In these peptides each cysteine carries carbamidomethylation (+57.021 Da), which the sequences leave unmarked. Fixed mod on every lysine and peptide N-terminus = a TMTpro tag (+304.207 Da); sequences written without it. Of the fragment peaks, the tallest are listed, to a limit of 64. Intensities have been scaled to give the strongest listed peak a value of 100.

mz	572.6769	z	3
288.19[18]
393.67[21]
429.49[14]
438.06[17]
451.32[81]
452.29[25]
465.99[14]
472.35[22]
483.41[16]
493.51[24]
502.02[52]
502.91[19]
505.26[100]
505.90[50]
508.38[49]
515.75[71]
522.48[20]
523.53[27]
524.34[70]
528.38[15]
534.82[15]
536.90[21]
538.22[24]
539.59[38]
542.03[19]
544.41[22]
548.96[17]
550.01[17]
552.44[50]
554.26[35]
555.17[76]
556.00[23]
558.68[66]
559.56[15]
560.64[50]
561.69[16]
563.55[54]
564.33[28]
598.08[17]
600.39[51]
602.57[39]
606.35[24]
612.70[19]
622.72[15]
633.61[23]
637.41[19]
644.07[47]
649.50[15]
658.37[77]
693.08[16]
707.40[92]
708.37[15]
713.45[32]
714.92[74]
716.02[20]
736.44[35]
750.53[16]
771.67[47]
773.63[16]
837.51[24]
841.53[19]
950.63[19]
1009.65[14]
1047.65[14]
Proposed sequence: LGMTPAQIQALLR (99%)
Formula: C70[13C]7H135N19[15N]2O20S; Explained intensity: 34%; Backbone bonds with an ion: 9 of 12; Measured neutral mass: 1715.009 Da
Marked peaks: 505.26 y9 2+ | 707.40 b4 | 658.37 b10 2+ | 714.92 b11 2+ | 558.68 b8 2+ | 600.39 y5 | 771.67 b12 2+ | 713.45 y6 | 606.35 b3 | 493.51 b7-H2O 2+ | 472.35 y4 | 841.53 y7 | 288.19 y2 | 550.01 b8-H2O 2+ | 708.37 b4 M+1 | 622.72 b9 2+ | 429.49 b6-H2O 2+ | 1009.65 y9

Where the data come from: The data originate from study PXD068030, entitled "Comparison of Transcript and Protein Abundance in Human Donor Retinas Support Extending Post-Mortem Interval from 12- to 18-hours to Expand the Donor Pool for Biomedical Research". This sample is of Homo sapiens origin. The sample: material: retina (macular punch inferior to fovea); mixed in multiplex: post-mortem interval 12 h and 18 h, 7 donors; fraction: high pH fraction 32% acetonitrile. Proteolysis was carried out with trypsin. Peptides were fragmented with CID and the spectra were recorded on Orbitrap Eclipse. Fragment masses are of low resolution, good to about 0.5 m/z.